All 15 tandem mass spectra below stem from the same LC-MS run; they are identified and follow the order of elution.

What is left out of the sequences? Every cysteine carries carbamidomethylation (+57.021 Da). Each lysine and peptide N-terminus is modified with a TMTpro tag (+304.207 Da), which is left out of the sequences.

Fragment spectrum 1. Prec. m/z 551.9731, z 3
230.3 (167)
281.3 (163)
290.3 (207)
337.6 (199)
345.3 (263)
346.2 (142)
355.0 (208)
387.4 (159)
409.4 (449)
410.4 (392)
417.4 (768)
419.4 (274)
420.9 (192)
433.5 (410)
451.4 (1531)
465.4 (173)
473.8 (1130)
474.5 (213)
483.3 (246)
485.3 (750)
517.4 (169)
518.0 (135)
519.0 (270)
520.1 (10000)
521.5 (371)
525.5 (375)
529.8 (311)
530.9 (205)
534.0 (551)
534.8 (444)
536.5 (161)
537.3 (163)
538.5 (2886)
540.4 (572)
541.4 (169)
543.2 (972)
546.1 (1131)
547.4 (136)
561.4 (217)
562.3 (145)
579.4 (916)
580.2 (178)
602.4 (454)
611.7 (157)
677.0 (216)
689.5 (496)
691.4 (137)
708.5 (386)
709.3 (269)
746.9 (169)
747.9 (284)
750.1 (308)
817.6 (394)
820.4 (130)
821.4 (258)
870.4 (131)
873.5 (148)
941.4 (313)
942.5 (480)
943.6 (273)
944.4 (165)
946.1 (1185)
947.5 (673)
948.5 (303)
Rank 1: QQQQEEQK [0.99]
Ions assigned:
mz,ion
409.4,b4++
419.4,y4++
451.4,y1
473.8,b5++
483.3,y5++
538.5,b6++ or y6-H2O++
546.1,parent-H2O+++
561.4,b2
579.4,y2
580.2,y2 M+1
689.5,b3
708.5,y3
817.6,b4

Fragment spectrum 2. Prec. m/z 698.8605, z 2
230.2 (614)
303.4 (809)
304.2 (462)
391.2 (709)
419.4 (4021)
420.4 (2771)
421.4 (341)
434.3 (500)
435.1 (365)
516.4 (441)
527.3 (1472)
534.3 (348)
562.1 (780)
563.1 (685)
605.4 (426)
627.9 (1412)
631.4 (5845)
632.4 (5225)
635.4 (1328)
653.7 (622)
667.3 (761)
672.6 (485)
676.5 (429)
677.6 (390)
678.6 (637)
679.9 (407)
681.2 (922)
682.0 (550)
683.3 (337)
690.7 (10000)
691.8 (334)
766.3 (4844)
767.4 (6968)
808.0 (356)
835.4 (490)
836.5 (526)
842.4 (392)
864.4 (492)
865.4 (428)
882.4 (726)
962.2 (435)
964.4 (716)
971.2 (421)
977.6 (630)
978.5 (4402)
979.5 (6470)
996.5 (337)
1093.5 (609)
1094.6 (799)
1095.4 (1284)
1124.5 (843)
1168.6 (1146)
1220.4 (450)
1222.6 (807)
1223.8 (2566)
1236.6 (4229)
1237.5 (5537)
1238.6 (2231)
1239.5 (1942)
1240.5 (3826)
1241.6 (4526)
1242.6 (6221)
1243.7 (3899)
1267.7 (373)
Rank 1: NPDSYNGAVR [0.90]
Ions assigned:
mz,ion
391.2,a1
419.4,b1
631.4,b3
766.3,y7
977.6,b6-H2O
978.5,y9
1222.6,b9

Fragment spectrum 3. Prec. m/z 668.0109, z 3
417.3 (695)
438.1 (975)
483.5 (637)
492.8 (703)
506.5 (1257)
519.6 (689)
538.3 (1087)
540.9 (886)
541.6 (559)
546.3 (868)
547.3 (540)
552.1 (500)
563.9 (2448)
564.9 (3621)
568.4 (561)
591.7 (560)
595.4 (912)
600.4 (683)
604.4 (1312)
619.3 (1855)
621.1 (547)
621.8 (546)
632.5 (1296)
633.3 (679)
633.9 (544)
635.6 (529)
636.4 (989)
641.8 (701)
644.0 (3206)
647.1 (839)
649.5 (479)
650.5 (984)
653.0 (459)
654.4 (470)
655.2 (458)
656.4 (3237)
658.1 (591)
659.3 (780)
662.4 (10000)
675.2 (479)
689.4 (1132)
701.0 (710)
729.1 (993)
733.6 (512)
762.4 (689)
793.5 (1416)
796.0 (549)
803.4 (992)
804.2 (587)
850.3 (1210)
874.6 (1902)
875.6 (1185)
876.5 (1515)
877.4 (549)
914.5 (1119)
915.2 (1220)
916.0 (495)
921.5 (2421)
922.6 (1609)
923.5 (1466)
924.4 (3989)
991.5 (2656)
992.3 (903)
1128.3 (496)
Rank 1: TILGNAHDNSEELER [0.99]
Ions assigned:
mz,ion
417.3,y3
506.5,b7++
546.3,y4
563.9,b8++
564.9,y9++
600.4,y10++
604.4,a3
621.1,b9++
632.5,b3
662.4,parent-H2O+++
675.2,y5
689.4,b4
729.1,b11++
762.4,y6
793.5,b12++
803.4,b5
804.2,b5 M+1
850.3,b13++
874.6,b6
875.6,b6 M+1
876.5,y7
877.4,y7 M+1
914.5,b14++
991.5,y8
992.3,y8 M+1

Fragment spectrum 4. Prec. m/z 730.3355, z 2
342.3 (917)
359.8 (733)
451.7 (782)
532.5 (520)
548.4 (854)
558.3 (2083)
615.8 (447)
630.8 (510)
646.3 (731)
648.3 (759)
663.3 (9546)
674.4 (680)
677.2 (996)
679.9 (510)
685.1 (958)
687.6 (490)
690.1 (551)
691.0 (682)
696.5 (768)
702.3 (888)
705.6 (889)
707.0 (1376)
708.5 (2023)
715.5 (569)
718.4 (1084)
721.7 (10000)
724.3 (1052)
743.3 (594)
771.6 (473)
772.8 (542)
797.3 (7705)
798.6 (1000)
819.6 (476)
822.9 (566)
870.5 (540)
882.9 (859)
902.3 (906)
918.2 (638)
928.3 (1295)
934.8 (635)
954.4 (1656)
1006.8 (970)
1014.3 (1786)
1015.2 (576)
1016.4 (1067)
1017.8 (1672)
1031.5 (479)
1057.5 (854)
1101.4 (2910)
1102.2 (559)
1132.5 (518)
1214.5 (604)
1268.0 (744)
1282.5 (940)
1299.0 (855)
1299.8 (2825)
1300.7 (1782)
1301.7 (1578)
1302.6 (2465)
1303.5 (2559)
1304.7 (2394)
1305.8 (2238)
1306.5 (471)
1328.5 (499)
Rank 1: ENDCMFPSR [0.95]
Ions assigned:
mz,ion
342.3,y3-NH3
548.4,b2
646.3,b3-NH3
663.3,b3
721.7,parent-H2O++
797.3,y6
954.4,b5
1101.4,b6

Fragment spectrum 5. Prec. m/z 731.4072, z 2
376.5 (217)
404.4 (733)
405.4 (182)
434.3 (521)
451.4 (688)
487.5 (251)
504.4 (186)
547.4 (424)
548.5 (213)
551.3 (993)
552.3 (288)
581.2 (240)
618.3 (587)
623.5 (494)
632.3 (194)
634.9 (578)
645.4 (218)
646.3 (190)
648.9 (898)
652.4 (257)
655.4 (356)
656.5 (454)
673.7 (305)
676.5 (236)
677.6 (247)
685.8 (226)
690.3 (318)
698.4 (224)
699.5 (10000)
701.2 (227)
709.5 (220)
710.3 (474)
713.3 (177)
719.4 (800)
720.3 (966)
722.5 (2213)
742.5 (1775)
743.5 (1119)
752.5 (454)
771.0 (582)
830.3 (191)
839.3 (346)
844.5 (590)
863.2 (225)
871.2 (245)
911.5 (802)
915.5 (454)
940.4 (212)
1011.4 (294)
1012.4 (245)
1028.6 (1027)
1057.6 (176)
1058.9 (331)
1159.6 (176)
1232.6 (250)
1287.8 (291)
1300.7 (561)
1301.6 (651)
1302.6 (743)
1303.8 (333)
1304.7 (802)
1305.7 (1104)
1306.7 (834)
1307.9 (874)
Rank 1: EFEETAK [0.90]
Ions assigned:
mz,ion
451.4,y1
504.4,y2-H2O
581.2,b2
623.5,y3
710.3,b3
722.5,parent-H2O++
752.5,y4
839.3,b4
940.4,b5
1028.6,y6

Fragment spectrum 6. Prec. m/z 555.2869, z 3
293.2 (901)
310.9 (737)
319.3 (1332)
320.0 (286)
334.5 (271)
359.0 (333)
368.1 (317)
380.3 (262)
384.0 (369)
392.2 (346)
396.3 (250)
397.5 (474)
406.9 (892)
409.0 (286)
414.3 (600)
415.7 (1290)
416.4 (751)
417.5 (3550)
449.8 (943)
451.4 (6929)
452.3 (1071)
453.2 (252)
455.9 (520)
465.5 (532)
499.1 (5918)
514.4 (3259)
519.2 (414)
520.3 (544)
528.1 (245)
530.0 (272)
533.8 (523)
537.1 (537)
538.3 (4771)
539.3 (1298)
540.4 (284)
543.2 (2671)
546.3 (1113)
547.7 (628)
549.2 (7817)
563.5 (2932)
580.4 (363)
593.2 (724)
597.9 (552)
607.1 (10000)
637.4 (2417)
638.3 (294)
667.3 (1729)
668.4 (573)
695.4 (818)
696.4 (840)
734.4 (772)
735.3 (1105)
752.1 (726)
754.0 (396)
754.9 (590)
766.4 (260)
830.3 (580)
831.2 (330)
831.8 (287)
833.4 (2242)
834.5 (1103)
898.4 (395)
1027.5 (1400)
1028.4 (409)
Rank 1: DGEEYEWK [0.95]
Ions assigned:
mz,ion
319.3,y2++
392.2,a1
449.8,b5++
451.4,y1
452.3,y1 M+1
465.5,y4++
514.4,b6++
530.0,y5++
549.2,parent-H2O+++
607.1,b7++
637.4,y2
638.3,y2 M+1
735.3,b4
766.4,y3
898.4,b5
1027.5,b6
1028.4,b6 M+1

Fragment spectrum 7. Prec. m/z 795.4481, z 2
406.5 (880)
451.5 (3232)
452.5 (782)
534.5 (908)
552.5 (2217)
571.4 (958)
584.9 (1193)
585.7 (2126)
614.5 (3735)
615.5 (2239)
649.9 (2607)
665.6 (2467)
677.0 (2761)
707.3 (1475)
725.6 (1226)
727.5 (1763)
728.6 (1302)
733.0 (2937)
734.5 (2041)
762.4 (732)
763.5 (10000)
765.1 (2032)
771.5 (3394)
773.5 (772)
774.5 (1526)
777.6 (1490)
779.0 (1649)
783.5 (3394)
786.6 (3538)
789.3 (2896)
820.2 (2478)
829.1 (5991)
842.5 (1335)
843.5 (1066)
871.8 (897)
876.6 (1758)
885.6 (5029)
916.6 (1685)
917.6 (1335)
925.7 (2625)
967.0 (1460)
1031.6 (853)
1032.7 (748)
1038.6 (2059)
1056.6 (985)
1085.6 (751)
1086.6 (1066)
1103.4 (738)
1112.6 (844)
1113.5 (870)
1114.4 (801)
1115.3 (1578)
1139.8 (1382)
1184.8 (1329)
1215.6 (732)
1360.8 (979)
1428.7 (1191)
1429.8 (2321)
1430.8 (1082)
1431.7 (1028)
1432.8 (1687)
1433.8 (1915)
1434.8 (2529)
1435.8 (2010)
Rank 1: TQMEMLTK [0.99]
Ions assigned:
mz,ion
406.5,b1
451.5,y1
452.5,y1 M+1
534.5,b2 or y2-H2O
552.5,y2
665.6,y3
777.6,b4-NH3
786.6,parent-H2O++
925.7,y5
1038.6,b6
1056.6,y6
1139.8,b7
1184.8,y7

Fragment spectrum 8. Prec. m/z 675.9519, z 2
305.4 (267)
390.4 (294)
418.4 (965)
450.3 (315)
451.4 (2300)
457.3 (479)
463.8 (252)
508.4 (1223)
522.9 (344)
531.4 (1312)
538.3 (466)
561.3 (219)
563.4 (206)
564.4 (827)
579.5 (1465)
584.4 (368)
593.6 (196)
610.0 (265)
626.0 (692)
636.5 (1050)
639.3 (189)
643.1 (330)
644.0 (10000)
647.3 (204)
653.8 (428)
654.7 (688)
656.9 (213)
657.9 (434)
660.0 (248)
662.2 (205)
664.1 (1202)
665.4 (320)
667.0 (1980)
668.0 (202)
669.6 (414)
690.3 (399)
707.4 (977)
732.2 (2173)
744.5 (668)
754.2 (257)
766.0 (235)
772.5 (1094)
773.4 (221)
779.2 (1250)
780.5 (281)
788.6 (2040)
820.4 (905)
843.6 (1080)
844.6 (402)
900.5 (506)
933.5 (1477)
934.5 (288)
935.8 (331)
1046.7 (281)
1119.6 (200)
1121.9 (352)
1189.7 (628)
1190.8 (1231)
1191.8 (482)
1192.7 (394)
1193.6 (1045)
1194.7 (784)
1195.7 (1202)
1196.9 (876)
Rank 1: LLLQAGK [0.99]
Ions assigned:
mz,ion
390.4,a1
418.4,b1
451.4,y1
508.4,y2
531.4,b2
561.3,y3-H2O
579.5,y3
644.0,b3
667.0,parent-H2O++
707.4,y4
744.5,a4
772.5,b4
773.4,b4 M+1
820.4,y5
843.6,b5
844.6,b5 M+1
900.5,b6
933.5,y6
934.5,y6 M+1

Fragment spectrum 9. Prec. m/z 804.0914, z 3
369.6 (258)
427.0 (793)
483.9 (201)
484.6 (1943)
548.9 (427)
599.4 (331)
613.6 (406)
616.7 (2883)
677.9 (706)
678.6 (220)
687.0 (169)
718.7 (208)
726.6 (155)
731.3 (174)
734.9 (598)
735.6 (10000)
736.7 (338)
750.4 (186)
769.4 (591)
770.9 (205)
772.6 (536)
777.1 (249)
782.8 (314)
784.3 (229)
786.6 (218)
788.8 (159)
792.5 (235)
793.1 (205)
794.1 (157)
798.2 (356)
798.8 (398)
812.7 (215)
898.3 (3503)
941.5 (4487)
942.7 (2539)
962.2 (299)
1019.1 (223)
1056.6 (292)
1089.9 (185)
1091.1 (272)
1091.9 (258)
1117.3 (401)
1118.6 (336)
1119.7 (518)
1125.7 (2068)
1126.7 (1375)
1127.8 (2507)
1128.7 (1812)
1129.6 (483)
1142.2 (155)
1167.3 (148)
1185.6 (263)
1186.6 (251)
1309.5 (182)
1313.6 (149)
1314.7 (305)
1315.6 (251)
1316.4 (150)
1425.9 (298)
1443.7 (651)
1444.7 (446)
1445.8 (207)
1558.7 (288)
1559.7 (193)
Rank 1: KDDEEEDPLDQLISR [0.99]
Ions assigned:
mz,ion
427.0,b2++
484.6,b3++
548.9,b4++
599.4,y5-NH3
613.6,b5++
616.7,y5
677.9,b6++
735.6,b7++
898.3,b10++
941.5,y8
942.7,y8 M+1
962.2,b11++
1056.6,y9
1118.6,b14++
1185.6,y10
1314.7,y11
1315.6,y11 M+1
1443.7,y12
1444.7,y12 M+1
1558.7,y13
1559.7,y13 M+1

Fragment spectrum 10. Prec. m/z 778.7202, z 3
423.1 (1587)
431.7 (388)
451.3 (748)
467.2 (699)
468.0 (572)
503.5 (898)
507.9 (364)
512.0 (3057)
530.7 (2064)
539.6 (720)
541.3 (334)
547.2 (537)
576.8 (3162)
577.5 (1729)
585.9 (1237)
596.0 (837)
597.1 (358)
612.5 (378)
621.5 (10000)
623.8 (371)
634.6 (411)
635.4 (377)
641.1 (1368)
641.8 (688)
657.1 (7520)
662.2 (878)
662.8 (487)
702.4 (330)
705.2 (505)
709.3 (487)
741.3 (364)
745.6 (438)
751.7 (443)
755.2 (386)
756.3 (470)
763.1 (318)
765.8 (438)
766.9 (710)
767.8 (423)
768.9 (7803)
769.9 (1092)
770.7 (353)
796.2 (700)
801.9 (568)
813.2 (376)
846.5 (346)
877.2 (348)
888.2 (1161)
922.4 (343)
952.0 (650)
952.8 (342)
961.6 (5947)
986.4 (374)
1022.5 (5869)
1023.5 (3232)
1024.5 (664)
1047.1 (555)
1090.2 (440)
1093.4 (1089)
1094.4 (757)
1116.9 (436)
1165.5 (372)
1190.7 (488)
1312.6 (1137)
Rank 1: DELPYTFAAPESYEELR [0.90]
Ions assigned:
mz,ion
512.0,y8++
547.2,y9++
585.9,b7++
621.5,b8++
657.1,b9++
662.2,b3
709.3,y5
741.3,b4-H2O
922.4,b5
1022.5,y8
1093.4,y9
1094.4,y9 M+1
1312.6,b9

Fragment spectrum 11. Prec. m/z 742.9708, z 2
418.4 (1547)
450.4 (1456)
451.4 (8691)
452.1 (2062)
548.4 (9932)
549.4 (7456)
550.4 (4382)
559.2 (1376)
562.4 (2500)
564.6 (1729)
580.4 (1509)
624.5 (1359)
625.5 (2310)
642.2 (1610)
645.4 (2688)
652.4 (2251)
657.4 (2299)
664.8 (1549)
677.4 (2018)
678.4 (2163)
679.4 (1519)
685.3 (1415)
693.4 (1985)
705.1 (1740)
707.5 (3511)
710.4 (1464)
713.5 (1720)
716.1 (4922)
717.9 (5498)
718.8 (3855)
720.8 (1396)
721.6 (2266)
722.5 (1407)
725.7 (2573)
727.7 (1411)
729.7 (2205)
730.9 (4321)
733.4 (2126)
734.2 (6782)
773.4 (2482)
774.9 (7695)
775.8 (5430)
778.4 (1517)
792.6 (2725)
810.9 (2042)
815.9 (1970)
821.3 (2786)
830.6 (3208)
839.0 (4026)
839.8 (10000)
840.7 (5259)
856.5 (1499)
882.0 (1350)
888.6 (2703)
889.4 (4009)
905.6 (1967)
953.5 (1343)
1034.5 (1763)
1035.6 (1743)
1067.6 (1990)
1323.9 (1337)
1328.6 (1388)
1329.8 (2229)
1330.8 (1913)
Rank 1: LNLFLEK [0.99]
Ions assigned:
mz,ion
418.4,b1
451.4,y1
562.4,y2-H2O
580.4,y2
645.4,b3
693.4,y3
734.2,parent-H2O++
792.6,b4
888.6,b5-NH3
905.6,b5
953.5,y5
1034.5,b6
1067.6,y6

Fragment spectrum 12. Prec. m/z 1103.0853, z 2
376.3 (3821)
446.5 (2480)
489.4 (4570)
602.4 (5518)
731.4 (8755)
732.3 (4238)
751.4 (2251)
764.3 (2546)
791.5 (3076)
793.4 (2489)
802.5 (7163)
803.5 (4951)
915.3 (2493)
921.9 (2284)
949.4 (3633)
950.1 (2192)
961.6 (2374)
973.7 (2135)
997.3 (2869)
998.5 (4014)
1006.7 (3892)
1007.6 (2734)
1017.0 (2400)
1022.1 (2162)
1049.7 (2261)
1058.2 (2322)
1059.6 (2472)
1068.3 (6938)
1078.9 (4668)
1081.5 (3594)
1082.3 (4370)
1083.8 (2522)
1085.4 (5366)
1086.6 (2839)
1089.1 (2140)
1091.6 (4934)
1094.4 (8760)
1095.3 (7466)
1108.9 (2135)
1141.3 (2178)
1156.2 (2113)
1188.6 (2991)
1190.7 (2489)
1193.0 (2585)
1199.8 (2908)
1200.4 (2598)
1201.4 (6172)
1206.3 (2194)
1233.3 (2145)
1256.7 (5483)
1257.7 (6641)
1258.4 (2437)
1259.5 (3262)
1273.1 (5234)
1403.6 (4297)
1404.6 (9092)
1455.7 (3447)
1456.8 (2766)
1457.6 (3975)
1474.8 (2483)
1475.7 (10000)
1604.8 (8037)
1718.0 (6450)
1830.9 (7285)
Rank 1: ALLEAFGTTGFQATNFGR [0.99]
Ions assigned:
mz,ion
376.3,b1
489.4,b2
602.4,b3
731.4,b4
732.3,b4 M+1
793.4,y7
802.5,b5
949.4,b6
997.3,y9
1006.7,b7
1007.6,b7 M+1
1094.4,parent-H2O++
1190.7,b9-H2O
1199.8,y11
1256.7,y12
1403.6,y13
1474.8,y14

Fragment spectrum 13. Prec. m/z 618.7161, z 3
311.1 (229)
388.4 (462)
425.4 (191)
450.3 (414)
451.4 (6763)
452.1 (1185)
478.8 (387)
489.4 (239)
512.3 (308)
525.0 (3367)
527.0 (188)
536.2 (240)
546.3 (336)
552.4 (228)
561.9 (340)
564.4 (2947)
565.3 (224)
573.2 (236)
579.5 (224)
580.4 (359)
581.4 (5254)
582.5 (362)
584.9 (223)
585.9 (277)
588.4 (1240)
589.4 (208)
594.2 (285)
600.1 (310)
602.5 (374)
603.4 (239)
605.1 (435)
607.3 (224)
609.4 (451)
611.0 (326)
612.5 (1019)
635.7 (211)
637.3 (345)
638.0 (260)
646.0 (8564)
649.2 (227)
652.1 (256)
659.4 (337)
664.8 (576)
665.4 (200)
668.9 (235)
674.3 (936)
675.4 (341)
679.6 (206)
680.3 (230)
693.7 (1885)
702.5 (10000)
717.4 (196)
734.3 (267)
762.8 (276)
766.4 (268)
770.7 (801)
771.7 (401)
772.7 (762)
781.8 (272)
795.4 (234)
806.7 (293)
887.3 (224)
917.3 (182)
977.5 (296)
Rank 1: VQGFLQALELK [0.99]
Ions assigned:
mz,ion
451.4,y1
525.0,b7++
564.4,y2
565.3,y2 M+1
581.4,b8++
646.0,b9++
693.7,y3 or b10-H2O++
702.5,b10++
806.7,y4
977.5,b6

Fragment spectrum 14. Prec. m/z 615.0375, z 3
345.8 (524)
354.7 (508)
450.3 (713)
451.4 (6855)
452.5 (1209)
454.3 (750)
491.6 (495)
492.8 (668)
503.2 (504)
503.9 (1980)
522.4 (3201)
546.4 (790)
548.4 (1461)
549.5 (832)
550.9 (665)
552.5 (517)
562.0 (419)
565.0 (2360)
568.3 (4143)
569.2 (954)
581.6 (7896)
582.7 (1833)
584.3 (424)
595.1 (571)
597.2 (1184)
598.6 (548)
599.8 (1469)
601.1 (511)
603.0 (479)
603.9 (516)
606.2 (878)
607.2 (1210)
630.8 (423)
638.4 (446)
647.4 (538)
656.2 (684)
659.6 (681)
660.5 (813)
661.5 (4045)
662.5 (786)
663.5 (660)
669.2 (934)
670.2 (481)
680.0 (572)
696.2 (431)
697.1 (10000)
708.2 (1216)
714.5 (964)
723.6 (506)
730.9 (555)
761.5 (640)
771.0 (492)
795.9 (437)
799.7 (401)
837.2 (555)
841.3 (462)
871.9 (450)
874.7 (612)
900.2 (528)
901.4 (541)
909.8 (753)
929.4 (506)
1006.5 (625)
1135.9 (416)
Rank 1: QLFTLVEWAK [0.99]
Ions assigned:
mz,ion
451.4,y1
452.5,y1 M+1
454.3,b5++
503.9,b6++
522.4,y2
546.4,b2
568.3,b7++
661.5,b8++
697.1,b9++
708.2,y3
1006.5,b6
1135.9,b7

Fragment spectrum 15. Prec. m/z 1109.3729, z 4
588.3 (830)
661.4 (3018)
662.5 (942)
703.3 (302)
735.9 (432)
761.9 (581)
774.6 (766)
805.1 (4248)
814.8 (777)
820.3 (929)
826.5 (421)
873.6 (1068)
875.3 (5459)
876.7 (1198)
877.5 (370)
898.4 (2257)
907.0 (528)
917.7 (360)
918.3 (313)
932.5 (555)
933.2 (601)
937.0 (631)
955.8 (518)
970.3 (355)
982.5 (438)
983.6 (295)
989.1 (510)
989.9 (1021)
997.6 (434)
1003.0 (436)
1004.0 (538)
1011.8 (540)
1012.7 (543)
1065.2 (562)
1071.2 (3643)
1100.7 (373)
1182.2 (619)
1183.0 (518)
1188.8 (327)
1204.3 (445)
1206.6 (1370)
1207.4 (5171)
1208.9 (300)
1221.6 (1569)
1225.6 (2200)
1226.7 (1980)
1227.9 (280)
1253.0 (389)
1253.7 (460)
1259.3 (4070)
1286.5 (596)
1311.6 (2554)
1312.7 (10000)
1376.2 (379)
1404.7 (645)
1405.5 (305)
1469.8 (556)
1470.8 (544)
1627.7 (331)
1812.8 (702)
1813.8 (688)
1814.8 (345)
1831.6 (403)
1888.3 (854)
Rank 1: LSSSFGNLDPFGTGQPLPPLQIPQQTAQHSIVLPLK [0.90]
Ions assigned:
mz,ion
661.4,y3
662.5,y3 M+1
774.6,y4
805.1,y19+++
820.3,y12++
826.5,b5
873.6,y5
875.3,y21+++
989.1,y15++
997.6,b7
1206.6,y19++
1225.6,b9
1226.7,b9 M+1
1311.6,y21++
1469.8,b11
1470.8,b11 M+1
1627.7,b13
1812.8,b15
1813.8,b15 M+1

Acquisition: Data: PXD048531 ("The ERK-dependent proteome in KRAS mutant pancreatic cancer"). This one is from Homo sapiens. Digestion was done with trypsin. Fragmentation: CID; instrument: Orbitrap Fusion Lumos. Fragments were measured at unit resolution, so match them within 0.5 m/z.